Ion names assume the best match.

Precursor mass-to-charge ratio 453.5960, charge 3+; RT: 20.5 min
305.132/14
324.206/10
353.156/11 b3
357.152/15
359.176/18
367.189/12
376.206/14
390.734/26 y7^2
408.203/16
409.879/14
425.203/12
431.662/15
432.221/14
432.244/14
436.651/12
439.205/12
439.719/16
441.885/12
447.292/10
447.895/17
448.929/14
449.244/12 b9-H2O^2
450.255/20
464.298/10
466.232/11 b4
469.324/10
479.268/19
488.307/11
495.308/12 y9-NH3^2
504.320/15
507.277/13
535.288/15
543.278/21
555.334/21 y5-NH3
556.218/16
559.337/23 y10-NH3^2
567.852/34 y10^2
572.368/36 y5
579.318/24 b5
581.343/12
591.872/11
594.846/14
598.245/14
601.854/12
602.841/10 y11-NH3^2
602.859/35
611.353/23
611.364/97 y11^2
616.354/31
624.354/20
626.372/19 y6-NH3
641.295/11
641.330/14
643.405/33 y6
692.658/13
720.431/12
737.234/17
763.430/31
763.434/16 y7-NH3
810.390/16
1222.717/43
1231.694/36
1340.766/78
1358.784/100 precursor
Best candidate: HSQLLHAGAIRR
Certainty: 99%
Mods: none
Molecular formula: C58H99N23O15
Explained intensity: 36%
Cleavages seen: 7 of 11
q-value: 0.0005
From protein: Phosphoribosylamine--glycine ligase (purD, A0A3M7LCL0)
Protein's organism: Chryseobacterium nematophagum
Neutral mass: 1357.766 Da

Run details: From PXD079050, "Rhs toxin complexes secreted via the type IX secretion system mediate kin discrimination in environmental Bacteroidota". The sample under study is from Chryseobacterium nematophagum. Sample conditions: material: culture supernatant (secreted proteins); time: overnight culture; extract: TCA precipitation. The proteins had been digested by trypsin. What were the spectra measured on? timsTOF HT.